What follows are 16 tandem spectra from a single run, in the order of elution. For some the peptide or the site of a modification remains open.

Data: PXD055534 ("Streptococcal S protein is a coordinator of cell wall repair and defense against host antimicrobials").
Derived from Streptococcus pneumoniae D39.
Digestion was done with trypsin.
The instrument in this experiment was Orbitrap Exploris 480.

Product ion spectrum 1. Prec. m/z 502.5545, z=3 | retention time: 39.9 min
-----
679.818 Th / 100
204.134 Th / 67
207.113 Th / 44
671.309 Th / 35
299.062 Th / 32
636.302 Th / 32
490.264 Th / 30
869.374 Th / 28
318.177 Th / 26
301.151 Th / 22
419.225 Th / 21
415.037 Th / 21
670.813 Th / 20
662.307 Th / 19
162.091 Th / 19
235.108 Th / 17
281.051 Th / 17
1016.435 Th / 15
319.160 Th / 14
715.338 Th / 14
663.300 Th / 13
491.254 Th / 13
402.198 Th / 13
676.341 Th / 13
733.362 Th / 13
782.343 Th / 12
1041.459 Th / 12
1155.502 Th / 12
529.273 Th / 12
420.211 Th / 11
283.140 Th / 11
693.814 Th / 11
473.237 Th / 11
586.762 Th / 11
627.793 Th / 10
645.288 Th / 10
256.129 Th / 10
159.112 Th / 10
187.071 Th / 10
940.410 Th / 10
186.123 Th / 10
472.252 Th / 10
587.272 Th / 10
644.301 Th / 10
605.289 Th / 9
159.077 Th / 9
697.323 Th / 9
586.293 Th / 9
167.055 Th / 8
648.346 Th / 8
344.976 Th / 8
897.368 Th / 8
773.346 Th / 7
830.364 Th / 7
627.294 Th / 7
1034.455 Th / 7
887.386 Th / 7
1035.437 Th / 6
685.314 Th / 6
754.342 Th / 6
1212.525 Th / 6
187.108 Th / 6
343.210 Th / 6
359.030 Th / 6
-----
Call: unassigned

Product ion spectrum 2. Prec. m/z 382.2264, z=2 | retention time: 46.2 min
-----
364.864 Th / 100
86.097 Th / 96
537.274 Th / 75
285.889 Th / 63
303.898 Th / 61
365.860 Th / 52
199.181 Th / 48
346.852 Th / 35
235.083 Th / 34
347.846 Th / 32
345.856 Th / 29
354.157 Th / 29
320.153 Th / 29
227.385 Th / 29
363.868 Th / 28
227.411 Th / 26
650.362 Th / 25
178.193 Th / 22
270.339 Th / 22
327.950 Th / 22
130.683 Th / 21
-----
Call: IIAFSGR [possible, 60%]
Peak identities: y5 537.274, y6 650.362, a2 199.181, Imm-L/I 86.097

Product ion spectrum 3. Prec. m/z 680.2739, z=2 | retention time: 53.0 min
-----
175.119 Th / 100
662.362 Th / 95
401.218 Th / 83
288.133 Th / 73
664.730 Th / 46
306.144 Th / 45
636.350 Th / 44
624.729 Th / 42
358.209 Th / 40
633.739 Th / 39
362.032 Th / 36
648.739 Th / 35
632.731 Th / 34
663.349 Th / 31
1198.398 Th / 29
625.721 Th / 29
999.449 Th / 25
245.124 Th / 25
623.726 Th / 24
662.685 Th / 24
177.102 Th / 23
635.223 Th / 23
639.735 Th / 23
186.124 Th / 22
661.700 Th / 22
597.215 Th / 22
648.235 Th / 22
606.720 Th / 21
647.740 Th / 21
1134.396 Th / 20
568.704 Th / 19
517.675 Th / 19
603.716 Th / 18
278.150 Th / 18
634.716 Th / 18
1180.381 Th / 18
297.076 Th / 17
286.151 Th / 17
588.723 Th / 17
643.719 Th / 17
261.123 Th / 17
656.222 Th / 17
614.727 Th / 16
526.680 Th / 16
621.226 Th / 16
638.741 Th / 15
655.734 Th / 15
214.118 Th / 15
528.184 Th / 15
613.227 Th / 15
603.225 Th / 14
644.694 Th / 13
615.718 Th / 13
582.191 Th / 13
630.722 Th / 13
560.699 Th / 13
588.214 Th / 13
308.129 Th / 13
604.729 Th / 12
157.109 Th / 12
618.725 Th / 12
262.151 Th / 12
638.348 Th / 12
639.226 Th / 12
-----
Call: no reliable match

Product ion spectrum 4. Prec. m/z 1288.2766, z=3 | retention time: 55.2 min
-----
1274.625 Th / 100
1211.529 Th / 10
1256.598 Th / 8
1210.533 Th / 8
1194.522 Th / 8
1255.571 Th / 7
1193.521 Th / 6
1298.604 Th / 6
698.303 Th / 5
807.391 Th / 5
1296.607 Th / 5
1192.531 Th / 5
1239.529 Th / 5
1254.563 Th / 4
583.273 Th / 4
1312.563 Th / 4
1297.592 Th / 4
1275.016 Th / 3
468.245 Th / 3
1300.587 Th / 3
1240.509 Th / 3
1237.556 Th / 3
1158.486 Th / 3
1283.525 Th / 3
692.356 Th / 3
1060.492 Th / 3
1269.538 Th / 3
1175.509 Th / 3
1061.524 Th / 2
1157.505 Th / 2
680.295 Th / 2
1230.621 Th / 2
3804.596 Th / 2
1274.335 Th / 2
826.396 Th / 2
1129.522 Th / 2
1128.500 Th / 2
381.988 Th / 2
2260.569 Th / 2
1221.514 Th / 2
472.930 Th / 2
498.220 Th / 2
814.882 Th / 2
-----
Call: unknown

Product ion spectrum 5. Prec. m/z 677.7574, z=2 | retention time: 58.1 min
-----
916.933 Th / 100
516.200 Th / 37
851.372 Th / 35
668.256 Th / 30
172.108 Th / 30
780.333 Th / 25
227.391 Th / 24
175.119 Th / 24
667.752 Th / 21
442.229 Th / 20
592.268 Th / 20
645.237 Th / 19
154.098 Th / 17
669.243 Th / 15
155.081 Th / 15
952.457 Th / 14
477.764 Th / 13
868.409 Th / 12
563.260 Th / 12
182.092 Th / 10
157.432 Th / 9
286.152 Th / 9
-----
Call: not identified

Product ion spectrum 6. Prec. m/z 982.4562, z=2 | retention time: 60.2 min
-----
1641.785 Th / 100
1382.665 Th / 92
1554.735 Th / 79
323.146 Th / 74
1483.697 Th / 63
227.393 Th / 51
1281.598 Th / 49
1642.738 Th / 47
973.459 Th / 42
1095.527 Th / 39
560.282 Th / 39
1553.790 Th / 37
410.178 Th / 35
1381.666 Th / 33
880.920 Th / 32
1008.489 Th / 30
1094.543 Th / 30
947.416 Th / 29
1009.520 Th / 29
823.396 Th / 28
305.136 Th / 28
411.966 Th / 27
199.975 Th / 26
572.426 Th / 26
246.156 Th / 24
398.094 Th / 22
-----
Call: not identified

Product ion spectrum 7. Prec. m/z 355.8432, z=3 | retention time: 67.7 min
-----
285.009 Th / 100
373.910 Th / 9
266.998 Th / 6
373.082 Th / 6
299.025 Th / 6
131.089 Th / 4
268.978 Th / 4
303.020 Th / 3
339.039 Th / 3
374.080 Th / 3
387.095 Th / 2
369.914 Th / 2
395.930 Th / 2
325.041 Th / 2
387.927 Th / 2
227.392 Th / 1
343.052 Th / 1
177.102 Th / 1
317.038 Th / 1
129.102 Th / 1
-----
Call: none found

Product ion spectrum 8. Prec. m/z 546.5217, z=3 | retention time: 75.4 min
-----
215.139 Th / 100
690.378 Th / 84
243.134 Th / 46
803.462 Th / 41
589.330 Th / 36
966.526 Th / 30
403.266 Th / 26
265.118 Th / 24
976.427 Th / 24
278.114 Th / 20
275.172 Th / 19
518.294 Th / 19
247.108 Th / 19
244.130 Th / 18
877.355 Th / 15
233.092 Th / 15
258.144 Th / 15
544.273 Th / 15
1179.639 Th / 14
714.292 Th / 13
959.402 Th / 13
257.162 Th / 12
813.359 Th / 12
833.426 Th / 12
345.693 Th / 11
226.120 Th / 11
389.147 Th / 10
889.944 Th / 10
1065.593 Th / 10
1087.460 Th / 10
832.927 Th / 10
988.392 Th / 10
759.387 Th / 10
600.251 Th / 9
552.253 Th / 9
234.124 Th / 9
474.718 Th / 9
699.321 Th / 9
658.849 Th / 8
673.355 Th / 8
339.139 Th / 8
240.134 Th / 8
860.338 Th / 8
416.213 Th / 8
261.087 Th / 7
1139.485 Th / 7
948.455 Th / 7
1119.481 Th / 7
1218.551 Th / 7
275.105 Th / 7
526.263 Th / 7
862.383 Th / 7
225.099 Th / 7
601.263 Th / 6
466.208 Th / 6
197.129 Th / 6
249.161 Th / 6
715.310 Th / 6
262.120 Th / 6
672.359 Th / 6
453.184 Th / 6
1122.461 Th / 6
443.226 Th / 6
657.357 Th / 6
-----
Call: unassigned

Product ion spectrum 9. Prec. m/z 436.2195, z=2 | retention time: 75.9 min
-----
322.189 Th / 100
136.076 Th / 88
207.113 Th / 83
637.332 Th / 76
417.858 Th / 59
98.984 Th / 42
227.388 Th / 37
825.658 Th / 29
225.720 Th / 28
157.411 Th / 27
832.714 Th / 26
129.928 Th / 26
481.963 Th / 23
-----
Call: AYSIDFR [possible, 55%]
Peak identities: y2 322.189, y5 637.332, a2 207.113, Imm-Y 136.076

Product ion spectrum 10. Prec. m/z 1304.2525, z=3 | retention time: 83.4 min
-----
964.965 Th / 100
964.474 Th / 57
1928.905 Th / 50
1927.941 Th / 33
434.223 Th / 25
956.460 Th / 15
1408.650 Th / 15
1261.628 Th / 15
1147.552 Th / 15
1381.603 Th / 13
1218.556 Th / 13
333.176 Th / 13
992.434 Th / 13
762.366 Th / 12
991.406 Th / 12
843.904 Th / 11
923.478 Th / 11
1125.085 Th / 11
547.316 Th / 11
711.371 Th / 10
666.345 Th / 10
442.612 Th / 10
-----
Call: unassigned

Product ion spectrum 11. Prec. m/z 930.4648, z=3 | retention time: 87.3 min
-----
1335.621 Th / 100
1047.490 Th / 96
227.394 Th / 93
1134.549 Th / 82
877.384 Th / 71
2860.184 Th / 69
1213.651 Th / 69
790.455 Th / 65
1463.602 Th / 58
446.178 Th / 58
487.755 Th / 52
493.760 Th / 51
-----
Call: DLGTQKEQTIVIQSNSGLTDEEIDR [possible, 60%]
Peak identities: y7 877.384, y9 1047.490, y10 1134.549, y12 1335.621, b11 1213.651

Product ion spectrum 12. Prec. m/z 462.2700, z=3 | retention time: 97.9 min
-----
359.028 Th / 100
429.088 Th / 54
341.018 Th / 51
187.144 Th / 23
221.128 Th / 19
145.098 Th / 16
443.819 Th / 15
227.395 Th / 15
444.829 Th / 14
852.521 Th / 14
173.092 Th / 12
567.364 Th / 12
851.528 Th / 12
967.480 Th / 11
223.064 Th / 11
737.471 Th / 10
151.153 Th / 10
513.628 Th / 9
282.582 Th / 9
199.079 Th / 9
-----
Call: ATLTFNGIGHIIK [probable, 85%]
PTMs: none
Explained intensity: 17%
Source protein: FeS assembly protein SufD (sufD, A0A0H2ZMP6)
Organism: Streptococcus pneumoniae
Peak identities: y3^2 187.144, y5 567.364, y7 737.471, b2 173.092, a2 145.098

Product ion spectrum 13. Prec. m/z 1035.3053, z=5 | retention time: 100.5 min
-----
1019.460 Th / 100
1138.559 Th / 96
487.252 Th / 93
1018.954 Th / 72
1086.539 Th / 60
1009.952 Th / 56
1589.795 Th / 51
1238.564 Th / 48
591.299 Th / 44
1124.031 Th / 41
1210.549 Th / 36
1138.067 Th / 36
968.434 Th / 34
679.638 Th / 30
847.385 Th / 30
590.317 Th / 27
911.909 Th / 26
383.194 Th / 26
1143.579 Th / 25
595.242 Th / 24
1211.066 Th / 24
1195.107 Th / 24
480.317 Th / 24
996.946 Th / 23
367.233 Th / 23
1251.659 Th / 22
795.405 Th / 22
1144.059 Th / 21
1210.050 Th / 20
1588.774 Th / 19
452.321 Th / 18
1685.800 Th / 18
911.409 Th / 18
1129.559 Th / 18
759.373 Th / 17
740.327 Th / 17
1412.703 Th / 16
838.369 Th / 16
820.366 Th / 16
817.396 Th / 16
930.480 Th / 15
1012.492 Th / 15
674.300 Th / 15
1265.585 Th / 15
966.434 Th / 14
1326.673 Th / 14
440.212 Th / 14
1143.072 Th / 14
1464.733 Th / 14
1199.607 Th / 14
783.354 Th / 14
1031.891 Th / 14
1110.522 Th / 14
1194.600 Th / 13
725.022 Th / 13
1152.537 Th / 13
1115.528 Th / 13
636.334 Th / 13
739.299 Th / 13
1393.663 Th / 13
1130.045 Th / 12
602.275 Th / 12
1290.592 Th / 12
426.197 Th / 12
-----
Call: unidentified

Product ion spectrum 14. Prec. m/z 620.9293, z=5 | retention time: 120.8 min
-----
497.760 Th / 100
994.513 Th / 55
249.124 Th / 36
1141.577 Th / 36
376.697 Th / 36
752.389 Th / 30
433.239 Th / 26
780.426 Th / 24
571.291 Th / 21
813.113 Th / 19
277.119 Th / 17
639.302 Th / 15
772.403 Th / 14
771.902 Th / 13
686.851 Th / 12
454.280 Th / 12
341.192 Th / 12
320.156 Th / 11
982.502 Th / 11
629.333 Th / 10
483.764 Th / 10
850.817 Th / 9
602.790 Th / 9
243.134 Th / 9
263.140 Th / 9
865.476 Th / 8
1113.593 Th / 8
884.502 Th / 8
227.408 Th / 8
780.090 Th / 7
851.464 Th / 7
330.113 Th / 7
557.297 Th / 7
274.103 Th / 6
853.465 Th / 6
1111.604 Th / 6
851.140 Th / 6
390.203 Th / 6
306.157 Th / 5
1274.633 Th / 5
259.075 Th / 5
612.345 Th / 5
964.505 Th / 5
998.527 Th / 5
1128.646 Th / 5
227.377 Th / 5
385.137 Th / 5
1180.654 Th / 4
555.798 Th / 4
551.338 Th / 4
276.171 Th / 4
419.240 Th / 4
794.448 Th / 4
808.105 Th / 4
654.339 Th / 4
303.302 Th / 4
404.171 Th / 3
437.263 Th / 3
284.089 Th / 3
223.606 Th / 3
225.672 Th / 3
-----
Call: none found

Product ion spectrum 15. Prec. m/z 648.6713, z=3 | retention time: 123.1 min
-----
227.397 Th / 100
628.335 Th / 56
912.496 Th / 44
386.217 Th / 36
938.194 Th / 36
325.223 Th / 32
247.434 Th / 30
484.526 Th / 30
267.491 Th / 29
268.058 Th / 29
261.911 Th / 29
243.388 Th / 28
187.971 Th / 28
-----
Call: TNLNTPFMIGNIEIPNR [possible, 60%]
Peak identities: y3 386.217, y5 628.335, y8 912.496

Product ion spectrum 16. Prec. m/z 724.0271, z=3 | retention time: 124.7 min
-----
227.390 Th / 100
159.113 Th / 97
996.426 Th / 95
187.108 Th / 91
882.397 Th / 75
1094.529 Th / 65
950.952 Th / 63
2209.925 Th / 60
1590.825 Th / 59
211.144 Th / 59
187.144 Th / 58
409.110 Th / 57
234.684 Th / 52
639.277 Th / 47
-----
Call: SVVEAALDLYLNGSVDDAYR [possible, 60%]
Peak identities: y5 639.277, y8 882.397, y9 996.426, b2 187.108, a2 159.113